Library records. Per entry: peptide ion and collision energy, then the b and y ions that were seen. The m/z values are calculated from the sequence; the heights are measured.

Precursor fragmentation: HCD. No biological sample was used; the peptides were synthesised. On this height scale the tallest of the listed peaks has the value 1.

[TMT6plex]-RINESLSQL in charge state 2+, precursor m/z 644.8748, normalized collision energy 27
132.10, 0.030 y1+
260.16, 0.110 y2+
347.19, 0.110 y3+
371.72, 0.090 b4++
386.27, 0.040 b1+
415.24, 0.060 b5++
471.78, 0.120 b6++
499.36, 0.020 b2+
515.30, 0.220 b7++
547.31, 0.010 y5+
579.33, 1.000 b8++
613.40, 0.020 b3+
742.44, 0.040 b4+
829.47, 0.020 b5+
942.56, 0.090 b6+
1029.59, 0.100 b7+
1157.65, 0.020 b8+

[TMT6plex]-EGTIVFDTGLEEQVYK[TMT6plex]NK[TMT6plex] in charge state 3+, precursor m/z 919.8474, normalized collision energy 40
359.21, 0.361 b1+
376.28, 0.530 y1+
416.23, 0.181 b2+
424.29, 0.060 y3++
490.32, 0.361 y2+
505.82, 0.133 y4++
517.28, 0.723 b3+
555.36, 0.072 y5++
619.39, 0.108 y6++
630.37, 0.807 b4+
683.91, 0.072 y7++
729.43, 1.000 b5+
748.43, 0.084 y8++
847.58, 0.241 y3+
876.50, 0.217 b6+
884.01, 0.096 y11++
941.52, 0.048 y12++
991.53, 0.626 b7+
1010.64, 0.410 y4+
1064.59, 0.072 y14++
1092.58, 0.096 b8+
1109.71, 0.133 y5+
1149.60, 0.361 b9+
1237.77, 0.084 y6+
1262.68, 0.133 b10+
1366.81, 0.060 y7+
1391.73, 0.096 b11+
1520.77, 0.060 b12+

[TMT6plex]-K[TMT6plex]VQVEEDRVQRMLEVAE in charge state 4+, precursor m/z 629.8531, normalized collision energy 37
148.06, 1.000 y1+
219.10, 0.688 y2+
294.22, 0.625 b1++
343.75, 0.250 b2++
407.78, 0.688 b3++
457.32, 0.188 b4++
481.62, 0.250 b8+++
521.84, 0.688 b5++
557.33, 0.188 b10+++
586.36, 0.938 b6++
587.43, 0.250 b1+
609.36, 0.312 b11+++
615.83, 0.750 y10++
643.87, 0.500 b7++
673.35, 0.750 y11++
690.73, 0.062 b13+++
733.75, 0.312 b14+++
737.87, 0.125 y12++
766.77, 0.125 b15+++
851.93, 0.125 y14++
965.49, 0.125 y16++

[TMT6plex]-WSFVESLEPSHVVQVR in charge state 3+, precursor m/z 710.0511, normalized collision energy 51
175.12, 0.390 y1+
274.19, 0.080 y2+
369.22, 0.020 y6++
402.25, 0.090 y3+
416.25, 0.500 b1+
501.31, 0.340 y4+
503.28, 0.970 b2+
600.38, 0.320 y5+
650.35, 1.000 b3+
737.44, 0.070 y6+
749.42, 0.400 b4+
824.47, 0.070 y7+
878.46, 0.290 b5+
921.53, 0.120 y8+
965.49, 0.080 b6+
1050.57, 0.010 y9+

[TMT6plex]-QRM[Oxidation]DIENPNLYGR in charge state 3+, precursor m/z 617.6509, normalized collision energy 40
175.12, 0.471 y1+
232.14, 0.216 y2+
257.67, 0.235 b2++
358.23, 0.196 b1+
360.20, 0.157 y6++
388.70, 0.235 b4++
395.20, 0.314 y3+
445.24, 0.020 b5++
508.29, 0.333 y4+
509.76, 0.078 b6++
514.33, 0.020 b2+
566.78, 0.216 b7++
622.33, 0.373 y5+
672.33, 0.137 b9++
719.38, 1.000 y6+
833.43, 0.392 y7+
962.47, 0.216 y8+
1018.52, 0.020 b6+
1075.55, 0.373 y9+
1190.58, 0.098 y10+

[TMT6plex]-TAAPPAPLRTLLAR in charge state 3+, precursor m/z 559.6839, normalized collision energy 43
175.12, 0.390 y1+
246.16, 0.030 y2+
331.22, 0.100 b1+
359.24, 0.030 y3+
365.24, 0.020 y6++
402.26, 0.270 b2+
470.31, 0.040 y8++
472.32, 0.030 y4+
473.29, 1.000 b3+
552.84, 0.030 b9++
554.35, 0.050 y10++
570.34, 0.040 b4+
573.37, 0.100 y5+
602.88, 0.200 y11++
638.40, 0.040 y12++
659.91, 0.040 b11++
673.92, 0.050 y13++
716.45, 0.040 b12++
738.43, 0.080 b6+
751.97, 0.020 b13++
1204.75, 0.010 y11+

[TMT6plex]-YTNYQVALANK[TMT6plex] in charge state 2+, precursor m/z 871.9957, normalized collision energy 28
376.28, 0.540 y1+
393.23, 0.820 b1+
490.32, 0.750 y2+
494.28, 0.370 b2+
561.36, 0.900 y3+
608.32, 0.440 b3+
674.44, 0.590 y4+
745.48, 1.000 y5+
771.39, 0.410 b4+
844.55, 0.480 y6+
899.45, 0.600 b5+
972.60, 0.300 y7+
998.51, 0.550 b6+
1069.55, 0.420 b7+
1135.67, 0.170 y8+
1182.64, 0.320 b8+
1249.71, 0.160 y9+
1253.67, 0.240 b9+
1350.76, 0.280 y10+
1367.72, 0.100 b10+

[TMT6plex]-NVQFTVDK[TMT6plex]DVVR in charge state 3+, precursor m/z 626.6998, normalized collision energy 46
175.12, 1.000 y1+
274.19, 0.110 y2+
344.21, 0.990 b1+
373.26, 0.800 y3+
423.27, 0.180 y5++
443.28, 0.560 b2+
480.79, 0.010 y6++
488.28, 0.100 y4+
571.34, 0.650 b3+
580.85, 0.020 y8++
654.38, 0.020 y9++
695.91, 0.020 b8++
718.41, 0.210 b4+
753.42, 0.140 b9++
819.46, 0.120 b5+
845.54, 0.130 y5+
918.52, 0.040 b6+
960.57, 0.040 y6+
1033.55, 0.080 b7+
1059.64, 0.030 y7+
1160.68, 0.050 y8+
1307.75, 0.040 y9+

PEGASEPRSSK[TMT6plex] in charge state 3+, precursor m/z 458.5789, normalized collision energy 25
227.10, 0.200 b2+
284.12, 0.020 b3+
355.16, 0.030 b4+
402.25, 0.550 y5++
510.29, 0.100 y7++
545.81, 0.050 y8++
550.34, 0.010 y3+
571.24, 0.050 b6+
574.32, 1.000 y9++
638.84, 0.700 y10++

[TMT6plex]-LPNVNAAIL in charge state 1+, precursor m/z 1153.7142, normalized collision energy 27
343.25, 0.740 b1+
440.31, 0.040 b2+
501.30, 0.010 y5+
554.35, 0.160 b3+
653.42, 0.450 b4+
767.46, 0.350 b5+
811.47, 0.630 y8+
838.50, 0.500 b6+
909.54, 0.840 b7+
1022.62, 1.000 b8+

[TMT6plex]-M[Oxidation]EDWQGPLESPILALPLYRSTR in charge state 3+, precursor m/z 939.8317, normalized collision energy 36
175.12, 0.500 y1+
276.17, 0.038 y2+
363.20, 0.154 y3+
377.21, 0.077 b1+
446.75, 0.269 y7++
503.30, 0.115 y8++
506.25, 0.077 b2+
538.81, 0.115 y9++
595.36, 0.115 y10++
621.28, 0.346 b3+
700.42, 0.539 y12++
743.94, 0.731 y13++
795.45, 0.038 y6+
807.35, 0.192 b4+
808.46, 0.077 y14++
892.50, 0.654 y7+
913.53, 0.461 y16++
935.41, 0.385 b5+
942.04, 0.500 y17++
992.43, 0.577 b6+
1005.58, 0.192 y8+
1006.07, 0.154 y18++
1076.62, 0.269 y9+
1099.11, 1.000 y19++
1156.62, 0.154 y20++
1189.71, 0.154 y10+
1202.57, 0.077 b8+
1221.14, 0.154 y21++
1399.84, 0.192 y12+
1418.65, 0.077 b10+
1486.87, 0.115 y13+

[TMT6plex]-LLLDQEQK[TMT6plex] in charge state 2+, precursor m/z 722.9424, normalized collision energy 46
343.25, 1.000 b1+
376.28, 0.250 y1+
456.34, 0.500 b2+
504.33, 0.160 y2+
569.42, 0.120 b3+
633.38, 0.070 y3+
684.45, 0.400 b4+
761.44, 0.080 y4+
812.51, 0.070 b5+
876.46, 0.040 y5+
941.55, 0.030 b6+
989.55, 0.030 y6+

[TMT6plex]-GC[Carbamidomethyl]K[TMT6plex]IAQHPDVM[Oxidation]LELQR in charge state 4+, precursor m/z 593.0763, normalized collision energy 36
175.12, 0.160 y1+
303.18, 0.040 y2+
402.74, 0.060 b3++
416.26, 0.120 y3+
418.58, 0.070 b7+++
450.93, 0.010 b8+++
452.75, 0.010 y7++
459.29, 0.110 b4++
489.27, 0.470 b9+++
494.80, 0.300 b5++
522.29, 0.080 b10+++
558.83, 1.000 b6++
571.31, 0.190 b11+++
609.00, 0.020 b12+++
627.36, 0.550 b7++
652.01, 0.040 b13+++
658.39, 0.250 y5+
733.40, 0.080 b9++
805.42, 0.130 y6+
904.49, 0.100 y7+
917.56, 0.020 b4+
988.60, 0.040 b5+
1019.52, 0.080 y8+
1116.66, 0.140 b6+

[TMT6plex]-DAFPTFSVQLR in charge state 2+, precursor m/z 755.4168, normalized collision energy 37
175.12, 0.570 y1+
288.20, 0.080 y2+
345.20, 0.870 b1+
416.23, 0.880 b2+
474.27, 0.010 y8++
515.33, 0.050 y4+
563.30, 1.000 b3+
602.36, 0.080 y5+
749.43, 0.090 y6+
761.40, 0.250 b5+
850.48, 0.090 y7+
908.47, 0.130 b6+
947.53, 0.840 y8+
995.50, 0.210 b7+
1094.60, 0.280 y9+
1165.64, 0.480 y10+
1222.63, 0.070 b9+
1335.71, 0.070 b10+